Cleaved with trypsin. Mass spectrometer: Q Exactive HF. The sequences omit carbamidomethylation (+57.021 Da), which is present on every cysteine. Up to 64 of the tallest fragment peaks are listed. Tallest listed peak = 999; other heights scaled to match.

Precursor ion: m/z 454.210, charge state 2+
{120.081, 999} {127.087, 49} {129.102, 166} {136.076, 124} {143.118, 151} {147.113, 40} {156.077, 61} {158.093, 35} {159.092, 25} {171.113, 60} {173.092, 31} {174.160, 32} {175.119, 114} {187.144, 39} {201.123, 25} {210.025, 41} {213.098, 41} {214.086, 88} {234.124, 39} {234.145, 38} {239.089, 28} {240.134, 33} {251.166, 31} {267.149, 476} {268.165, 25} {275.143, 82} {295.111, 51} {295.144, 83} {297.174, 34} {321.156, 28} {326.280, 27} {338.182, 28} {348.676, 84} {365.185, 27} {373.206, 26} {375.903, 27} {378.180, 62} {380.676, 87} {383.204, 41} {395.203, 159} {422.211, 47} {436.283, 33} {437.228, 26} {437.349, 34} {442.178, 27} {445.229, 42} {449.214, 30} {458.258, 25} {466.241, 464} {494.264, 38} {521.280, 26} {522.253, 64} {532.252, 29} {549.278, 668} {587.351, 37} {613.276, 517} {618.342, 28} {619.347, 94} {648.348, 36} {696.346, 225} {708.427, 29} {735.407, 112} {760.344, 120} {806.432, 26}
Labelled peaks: 175.119 -> y1, 338.182 -> y2, 395.203 -> y3, 466.241 -> y4, 613.276 -> y5, 760.344 -> y6, 380.676 -> y6 2+, 295.144 -> b2, 442.178 -> b3, 158.093 -> y1-NH3, 321.156 -> y2-NH3, 378.180 -> y3-NH3, 449.214 -> y4-NH3, 549.278 -> y5-CH4SO, 696.346 -> y6-CH4SO, 348.676 -> y6-CH4SO 2+, 267.149 -> a2, 422.211 -> prec-CH4SO 2+, 295.111 -> internal FM(+15.99), 120.081 -> Imm-F, 136.076 -> Imm-Y
Peptide call: FFM(+15.99)AGYR
ID confidence: 0.99
Molecular formula: C43H58N10O10S
Theoretical neutral mass: 906.4058 Da
Matched intensity: 69%
Order not shown by the fragments: none